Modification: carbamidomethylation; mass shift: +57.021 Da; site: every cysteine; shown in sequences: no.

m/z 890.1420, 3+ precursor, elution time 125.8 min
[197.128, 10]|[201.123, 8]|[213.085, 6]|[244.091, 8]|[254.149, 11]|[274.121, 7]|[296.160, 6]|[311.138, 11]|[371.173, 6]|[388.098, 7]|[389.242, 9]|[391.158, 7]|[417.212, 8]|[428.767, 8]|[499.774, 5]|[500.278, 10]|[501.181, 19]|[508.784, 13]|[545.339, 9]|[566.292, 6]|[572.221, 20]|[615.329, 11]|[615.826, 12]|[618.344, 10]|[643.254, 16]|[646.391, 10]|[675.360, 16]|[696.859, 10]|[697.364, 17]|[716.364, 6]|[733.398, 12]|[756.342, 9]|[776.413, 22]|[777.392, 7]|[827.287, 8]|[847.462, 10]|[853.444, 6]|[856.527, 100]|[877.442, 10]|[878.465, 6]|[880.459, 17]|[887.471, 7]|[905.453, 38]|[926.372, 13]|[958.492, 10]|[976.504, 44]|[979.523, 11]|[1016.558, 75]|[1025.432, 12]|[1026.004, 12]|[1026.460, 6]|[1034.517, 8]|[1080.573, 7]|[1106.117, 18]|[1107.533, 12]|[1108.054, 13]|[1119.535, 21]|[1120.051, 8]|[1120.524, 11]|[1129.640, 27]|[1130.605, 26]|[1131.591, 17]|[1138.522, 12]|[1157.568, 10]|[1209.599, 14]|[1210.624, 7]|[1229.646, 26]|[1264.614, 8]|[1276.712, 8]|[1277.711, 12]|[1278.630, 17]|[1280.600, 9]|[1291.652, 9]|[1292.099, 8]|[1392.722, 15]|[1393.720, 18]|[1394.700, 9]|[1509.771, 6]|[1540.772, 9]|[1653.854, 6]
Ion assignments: 856.527 is y8, 1016.558 is y9, 976.504 is b9, 1129.640 is y10, 1229.646 is b12, 1130.605 is b11, 1393.720 is b13 isotope, 1131.591 is b21-H2O²⁺, 1392.722 is b13, 508.784 is y9²⁺, 1277.711 is y11 isotope, 615.826 is b12²⁺ isotope, 615.329 is b12²⁺, 254.149 is int VPG, 877.442 is b8, 646.391 is y6, 696.859 is b13²⁺, 958.492 is b9-H2O, 545.339 is y5, 428.767 is y8²⁺, 1276.712 is y11, 417.212 is int PGVY, 371.173 is int ICP, 499.774 is y9-H2O²⁺
Plausible peptides:
1. EEISPHLAVPGVYFICPLTGVTLR: 90%
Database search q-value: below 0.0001; Order taken from the database: E1-A8, P10-G11, P17-L18, G20-R24
Another precursor seems to contribute: SASYKPVFVTEITDDLHFYVQDVETGTQLEK [z=4] - 389.242 is y3, 618.344 is y5, 776.413 is y7, 880.459 is b8, 905.453 is y8, 979.523 is b9, 1080.573 is b10

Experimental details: Organism: Cricetulus griseus. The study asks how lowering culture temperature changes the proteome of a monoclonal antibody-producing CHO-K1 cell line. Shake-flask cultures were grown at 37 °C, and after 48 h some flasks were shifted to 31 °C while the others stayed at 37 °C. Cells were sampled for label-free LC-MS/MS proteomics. The sample: strain: CHO-K1 (monoclonal antibody producing); material: cells; medium: SFM-II; treatment: 37 °C (no shift). Cleavage enzyme: trypsin. Tandem mass spectra were obtained on Orbitrap Eclipse by means of HCD fragmentation.